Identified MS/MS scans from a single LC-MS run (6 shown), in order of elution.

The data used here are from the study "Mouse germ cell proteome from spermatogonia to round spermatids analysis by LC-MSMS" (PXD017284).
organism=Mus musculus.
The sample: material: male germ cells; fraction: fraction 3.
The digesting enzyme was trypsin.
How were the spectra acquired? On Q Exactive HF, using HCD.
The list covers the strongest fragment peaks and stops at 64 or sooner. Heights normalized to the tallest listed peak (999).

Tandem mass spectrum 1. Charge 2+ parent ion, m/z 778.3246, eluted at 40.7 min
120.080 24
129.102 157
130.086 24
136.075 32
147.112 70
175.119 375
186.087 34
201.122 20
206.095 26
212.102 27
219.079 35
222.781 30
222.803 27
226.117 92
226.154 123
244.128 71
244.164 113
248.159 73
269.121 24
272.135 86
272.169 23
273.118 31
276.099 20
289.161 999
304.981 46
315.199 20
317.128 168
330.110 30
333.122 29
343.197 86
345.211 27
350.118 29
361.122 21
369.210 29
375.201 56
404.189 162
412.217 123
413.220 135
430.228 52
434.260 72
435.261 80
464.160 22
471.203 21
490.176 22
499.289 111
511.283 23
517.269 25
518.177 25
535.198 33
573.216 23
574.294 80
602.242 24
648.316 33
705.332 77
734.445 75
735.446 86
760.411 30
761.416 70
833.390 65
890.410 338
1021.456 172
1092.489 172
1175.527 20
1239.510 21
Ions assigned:
m/z 175.119: y1 +R
m/z 289.161: y2 +N
m/z 404.189: y3 +N[Deamidated]
m/z 517.269: y4 +I
m/z 574.294: y5 +G
m/z 705.332: y6 +M
m/z 833.390: y8 +GA
m/z 890.410: y9 +G
m/z 1021.456: y10 +M
m/z 1092.489: y11 +A
m/z 1239.510: y12 +M[Oxidation]
m/z 317.128: b3 +MGQ
m/z 464.160: b4 +M[Oxidation]
m/z 535.198: b5 +A
m/z 272.135: y2-NH3
m/z 1175.527: y12-CH4SO
m/z 471.203: b5-CH4SO
m/z 518.177: b5-NH3
m/z 602.242: b6-CH4SO
m/z 186.087: internal GQ
m/z 219.079: internal M[Oxidation]A
m/z 276.099: internal QM[Oxidation]
m/z 333.122: internal GQM[Oxidation]
m/z 350.118: internal M[Oxidation]AM
Matches: {"MGQM[Oxidation]AMGGAMGIN[Deamidated]NR": "probable", "MGQM[Oxidation]AMGGAMGINN[Deamidated]R": "outside chance"}

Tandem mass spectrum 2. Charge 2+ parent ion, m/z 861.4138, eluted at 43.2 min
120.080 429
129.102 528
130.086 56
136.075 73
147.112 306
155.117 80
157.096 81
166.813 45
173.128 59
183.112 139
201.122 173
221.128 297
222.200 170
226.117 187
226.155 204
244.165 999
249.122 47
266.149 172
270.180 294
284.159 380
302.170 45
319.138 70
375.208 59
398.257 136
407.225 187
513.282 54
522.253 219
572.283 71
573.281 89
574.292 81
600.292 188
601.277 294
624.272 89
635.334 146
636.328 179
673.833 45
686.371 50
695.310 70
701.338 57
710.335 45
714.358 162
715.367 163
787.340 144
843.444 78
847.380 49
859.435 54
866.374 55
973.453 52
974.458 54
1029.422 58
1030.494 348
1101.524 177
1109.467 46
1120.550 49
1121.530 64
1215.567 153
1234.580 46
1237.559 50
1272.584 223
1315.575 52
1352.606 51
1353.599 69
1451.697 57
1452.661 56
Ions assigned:
m/z 147.112: y1 +K
m/z 244.165: y2 +P
m/z 407.225: y3 +Y
m/z 522.253: y4 +D
m/z 635.334: y5 +L
m/z 859.435: y7 +SH
m/z 973.453: y8 +N
m/z 1030.494: y9 +G
m/z 1101.524: y10 +A
m/z 1215.567: y11 +N
m/z 1272.584: y12 +G
m/z 710.335: y13 2+ +F
m/z 201.122: b2 +LS
m/z 302.170: b3 +T
m/z 600.292: b12 2+
m/z 129.102: y1-H2O
m/z 130.086: y1-NH3
m/z 226.155: y2-H2O
m/z 701.338: y13-H2O 2+
m/z 183.112: b2-H2O
m/z 284.159: b3-H2O
m/z 173.128: a2
m/z 221.128: internal TF-CO
m/z 249.122: internal TF
m/z 319.138: internal FGN
m/z 120.080: Imm-F
m/z 136.075: Imm-Y
m/z 974.458: y8 M+1
Matches: {"LSTFGNAGNSHLDYPK via the M+1 peak": "secure"}

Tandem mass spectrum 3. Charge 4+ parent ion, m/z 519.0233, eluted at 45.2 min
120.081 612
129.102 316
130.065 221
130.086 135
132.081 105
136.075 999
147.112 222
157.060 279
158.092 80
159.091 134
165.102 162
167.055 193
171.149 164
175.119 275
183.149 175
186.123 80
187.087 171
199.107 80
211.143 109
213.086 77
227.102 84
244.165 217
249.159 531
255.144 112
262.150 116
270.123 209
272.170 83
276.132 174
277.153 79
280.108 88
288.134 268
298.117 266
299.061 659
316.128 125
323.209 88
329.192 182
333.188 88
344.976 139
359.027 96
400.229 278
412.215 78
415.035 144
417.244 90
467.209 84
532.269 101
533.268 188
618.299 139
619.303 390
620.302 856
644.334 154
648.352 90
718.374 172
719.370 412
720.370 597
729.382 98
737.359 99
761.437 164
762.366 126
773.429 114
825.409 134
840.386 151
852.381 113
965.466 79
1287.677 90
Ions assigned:
m/z 175.119: y1 +R
m/z 333.188: y3 +SA
m/z 737.359: y6 +EFQ
m/z 852.381: y7 +D
m/z 965.466: y8 +L
m/z 1287.677: y11 +PPK
m/z 644.334: y11 2+
m/z 277.153: b2 +YI
m/z 158.092: y1-NH3
m/z 249.159: a2
m/z 323.209: internal KPP
m/z 412.215: internal PEGK
m/z 120.081: Imm-F
m/z 136.075: Imm-Y
Matches: {"YIPPEGKPPKLDEFQSAR via the M+1 peak": "probable"}

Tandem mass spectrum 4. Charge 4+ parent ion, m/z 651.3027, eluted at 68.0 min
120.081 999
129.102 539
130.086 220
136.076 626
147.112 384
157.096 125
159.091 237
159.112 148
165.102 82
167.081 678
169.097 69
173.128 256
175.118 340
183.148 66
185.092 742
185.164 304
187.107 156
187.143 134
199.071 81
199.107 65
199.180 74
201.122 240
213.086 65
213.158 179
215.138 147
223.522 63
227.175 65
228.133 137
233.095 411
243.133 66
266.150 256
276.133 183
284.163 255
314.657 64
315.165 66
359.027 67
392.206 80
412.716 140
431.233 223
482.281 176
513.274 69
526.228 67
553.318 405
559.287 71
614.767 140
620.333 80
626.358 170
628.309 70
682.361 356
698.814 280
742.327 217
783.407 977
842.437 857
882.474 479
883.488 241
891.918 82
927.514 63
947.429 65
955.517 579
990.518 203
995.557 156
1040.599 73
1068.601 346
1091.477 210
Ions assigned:
m/z 147.112: y1 +K
m/z 431.233: y3 +FH
m/z 1091.477: y9
m/z 614.767: y10 2+ +H
m/z 698.814: y12 2+ +PA
m/z 742.327: y13 2+ +S
m/z 891.918: y16 2+ +SVL
m/z 129.102: y1-H2O
m/z 130.086: y1-NH3
m/z 947.429: y17-NH3 2+
m/z 526.228: b5-H2O
m/z 233.095: a2
m/z 315.165: internal QSV
m/z 559.287: internal PSVFQ
m/z 120.081: Imm-F
Matches: {"EMPSVFQSVLSPAHSNDTQDFHK via the M+1 peak": "probable"}

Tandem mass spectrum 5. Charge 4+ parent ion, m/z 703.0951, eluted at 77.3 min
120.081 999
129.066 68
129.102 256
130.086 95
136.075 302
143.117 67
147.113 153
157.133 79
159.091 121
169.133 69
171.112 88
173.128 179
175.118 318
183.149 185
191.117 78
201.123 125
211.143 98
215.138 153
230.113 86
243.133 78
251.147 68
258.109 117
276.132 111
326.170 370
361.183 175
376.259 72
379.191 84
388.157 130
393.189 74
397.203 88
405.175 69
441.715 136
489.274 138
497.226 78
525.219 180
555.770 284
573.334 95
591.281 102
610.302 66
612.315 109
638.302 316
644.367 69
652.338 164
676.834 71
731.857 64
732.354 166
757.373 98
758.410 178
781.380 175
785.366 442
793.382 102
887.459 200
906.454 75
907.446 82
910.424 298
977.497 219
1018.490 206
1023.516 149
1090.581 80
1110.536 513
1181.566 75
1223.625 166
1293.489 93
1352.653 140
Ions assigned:
m/z 175.118: y1 +R
m/z 361.183: y3 +GE
m/z 489.274: y4 +K
m/z 652.338: y5 +Y
m/z 781.380: y6 +E
m/z 910.424: y7 +E
m/z 1023.516: y8 +L
m/z 1223.625: y10 +IS
m/z 612.315: y10 2+
m/z 1352.653: y11 +E
m/z 676.834: y11 2+
m/z 388.157: b3 +SYH
m/z 525.219: b4 +H
m/z 638.302: b5 +L
m/z 785.366: b6 +F
m/z 393.189: b6 2+
m/z 441.715: b7 2+ +P
m/z 1110.536: b9 +LD
m/z 555.770: b9 2+
m/z 1181.566: b10 +A
m/z 591.281: b10 2+
m/z 793.382: b13 2+ +FQE
m/z 731.857: y12-H2O 2+
m/z 732.354: y12-NH3 2+
m/z 977.497: b8-H2O
m/z 497.226: a4
m/z 757.373: a6
m/z 173.128: internal IS-CO
m/z 183.149: internal PL-CO
m/z 201.123: internal IS
m/z 211.143: internal PL
m/z 215.138: internal EI-CO
m/z 230.113: internal QE-CO
m/z 243.133: internal EI
m/z 251.147: internal HL
m/z 258.109: internal QE
m/z 276.132: internal FQ
m/z 326.170: internal PLD
m/z 405.175: internal FQE
m/z 120.081: Imm-F
m/z 136.075: Imm-Y
Matches: {"SYHHLFPLDAFQEISLEEYKGER via the M+1 peak": "secure"}

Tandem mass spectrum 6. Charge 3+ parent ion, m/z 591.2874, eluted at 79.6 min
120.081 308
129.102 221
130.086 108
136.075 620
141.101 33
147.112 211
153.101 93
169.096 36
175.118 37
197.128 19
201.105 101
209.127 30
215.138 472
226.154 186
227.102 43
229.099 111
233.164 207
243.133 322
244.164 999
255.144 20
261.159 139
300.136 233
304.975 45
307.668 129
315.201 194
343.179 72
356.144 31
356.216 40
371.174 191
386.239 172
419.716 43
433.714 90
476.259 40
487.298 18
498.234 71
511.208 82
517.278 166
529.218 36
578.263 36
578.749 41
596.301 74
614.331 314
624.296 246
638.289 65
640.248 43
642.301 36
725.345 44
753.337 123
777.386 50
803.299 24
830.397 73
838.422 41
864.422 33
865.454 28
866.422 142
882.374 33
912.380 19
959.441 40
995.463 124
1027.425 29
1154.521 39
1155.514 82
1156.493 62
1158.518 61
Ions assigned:
m/z 147.112: y1 +K
m/z 244.164: y2 +P
m/z 315.201: y3 +A
m/z 386.239: y4 +A
m/z 517.278: y5 +M
m/z 614.331: y6 +P
m/z 307.668: y6 2+
m/z 777.386: y7 +Y
m/z 1156.493: y10 +PE[Cation:Al]E
m/z 578.749: y10 2+
m/z 243.133: b2 +LE
m/z 356.216: b3 +L
m/z 866.422: b7
m/z 995.463: b8 +E
m/z 1158.518: b9 +Y
m/z 129.102: y1-H2O
m/z 130.086: y1-NH3
m/z 226.154: y2-H2O
m/z 215.138: a2
m/z 838.422: a7
m/z 141.101: internal AP-CO
m/z 169.096: internal AP
m/z 201.105: internal PM-CO
m/z 229.099: internal PM
m/z 233.164: internal LF-CO
m/z 261.159: internal LF
m/z 300.136: internal PMA
m/z 371.174: internal PMAA
m/z 511.208: internal FLPE[Cation:Al]
m/z 120.081: Imm-F
m/z 136.075: Imm-Y
Matches: {"LELFLPEEYPMAAPK with an aluminium ion in place of three protons (+23.958 Da); the site is not settled": "probable"}